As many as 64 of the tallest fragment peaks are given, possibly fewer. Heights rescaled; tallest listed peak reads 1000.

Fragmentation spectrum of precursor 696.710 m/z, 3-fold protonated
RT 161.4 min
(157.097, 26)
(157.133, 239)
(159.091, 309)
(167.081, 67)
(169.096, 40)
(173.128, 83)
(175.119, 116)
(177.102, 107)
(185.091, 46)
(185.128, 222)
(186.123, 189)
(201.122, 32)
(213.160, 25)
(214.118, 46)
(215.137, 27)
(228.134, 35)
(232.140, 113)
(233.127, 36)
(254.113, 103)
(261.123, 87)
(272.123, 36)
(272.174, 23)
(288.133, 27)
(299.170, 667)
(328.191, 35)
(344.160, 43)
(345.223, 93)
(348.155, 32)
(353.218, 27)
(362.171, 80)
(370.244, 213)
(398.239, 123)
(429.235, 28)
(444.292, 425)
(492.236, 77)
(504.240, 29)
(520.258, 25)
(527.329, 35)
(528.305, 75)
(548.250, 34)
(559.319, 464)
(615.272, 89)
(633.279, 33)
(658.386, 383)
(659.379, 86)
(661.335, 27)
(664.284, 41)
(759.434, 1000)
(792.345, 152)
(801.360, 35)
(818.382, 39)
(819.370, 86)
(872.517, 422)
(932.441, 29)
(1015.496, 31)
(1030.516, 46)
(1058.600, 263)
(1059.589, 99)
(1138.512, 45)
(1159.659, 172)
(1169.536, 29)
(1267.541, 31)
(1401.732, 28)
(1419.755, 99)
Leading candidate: ALNVPSSPYTWLTVDVLGR, probability 99%
Elemental formula: C96H150N24O28; Monoisotopic mass: 2087.1051 Da; Explained intensity: 81%; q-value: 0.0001; Measured neutral mass: 2087.108 Da; Residues whose order the peaks leave open: A1-L2, P5-S7, P8-T10
Explained peaks: int(PS-CO) at 157.10; a2 at 157.13; immonium W at 159.09; int(PS-H2O) at 167.08; int(TV-CO) at 173.13; y1 at 175.12; int(PS) at 185.09; b2 at 185.13; int(NV-CO) at 186.12; int(TV) at 201.12; int(VL) at 213.16; int(NV) at 214.12; int(LT) at 215.14; int(LN) at 228.13; y2 at 232.14; int(PY-CO) at 233.13; int(PSS-H2O) at 254.11; int(PY) at 261.12; int(PSS) at 272.12; int(TW) at 288.13; b3 at 299.17; int(PYT-H2O) at 344.16; y3 at 345.22; int(SPY) at 348.16; int(PYT) at 362.17; a4 at 370.24; b4 at 398.24; int(LTVD) at 429.24; y4 at 444.29; int(PYTW) at 548.25; y5 at 559.32; y6 at 658.39; int(PYTWL) at 661.34; y7 at 759.43; y8 at 872.52; b10 at 1030.52; y9 at 1058.60; y12 at 1419.76

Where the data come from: The protease here was trypsin. Mass spectrometer used: Q Exactive Plus.